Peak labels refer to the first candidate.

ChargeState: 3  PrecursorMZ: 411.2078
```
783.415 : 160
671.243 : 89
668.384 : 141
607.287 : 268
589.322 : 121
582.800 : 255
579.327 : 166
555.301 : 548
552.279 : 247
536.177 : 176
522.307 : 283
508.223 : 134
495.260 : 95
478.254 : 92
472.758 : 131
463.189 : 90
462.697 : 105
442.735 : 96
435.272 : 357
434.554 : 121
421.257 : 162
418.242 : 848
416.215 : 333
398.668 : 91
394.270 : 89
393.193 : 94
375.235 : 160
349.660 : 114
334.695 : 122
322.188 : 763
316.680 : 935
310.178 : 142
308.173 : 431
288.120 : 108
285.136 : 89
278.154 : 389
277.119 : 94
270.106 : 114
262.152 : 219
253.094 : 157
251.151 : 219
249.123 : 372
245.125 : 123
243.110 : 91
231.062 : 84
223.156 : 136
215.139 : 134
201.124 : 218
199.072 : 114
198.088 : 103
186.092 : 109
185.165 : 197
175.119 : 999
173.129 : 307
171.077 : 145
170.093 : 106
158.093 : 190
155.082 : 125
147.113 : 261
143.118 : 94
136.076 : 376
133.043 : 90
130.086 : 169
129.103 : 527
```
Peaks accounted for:
y1 +R 175.119
y2 +S 262.152
y4 +GV 418.242
y5 +H 555.301
y5 2+ 278.154
y6 +L 668.384
y6 2+ 334.695
y7 +D 783.415
y8 2+ +T 442.735
y9 2+ +A 478.254
b2 +FE 277.119
y1-NH3 158.093
y2-NH3 245.125
a2 249.123
int ATD 288.120
int LHG 308.173
Peptide: FEATDLHGVSR
Probability: 0.99
Modifications: none; Monoisotopic mass: 1230.5993 Da; Share of listed intensity explained: 34%; Bonds covered: 8 of 10; Protein match: Lengsin (LGSN, Q5TDP6); Protein positions: 90-100; Organism: Homo sapiens; Observed mass: 1230.602 Da

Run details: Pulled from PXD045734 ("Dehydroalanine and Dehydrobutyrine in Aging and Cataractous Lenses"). Source organism: Homo sapiens. Conditions of this sample: material: lens fiber cells; extract: urea-soluble fraction. The enzyme used for digestion was trypsin. Recorded with HCD fragmentation (instrument: Q Exactive).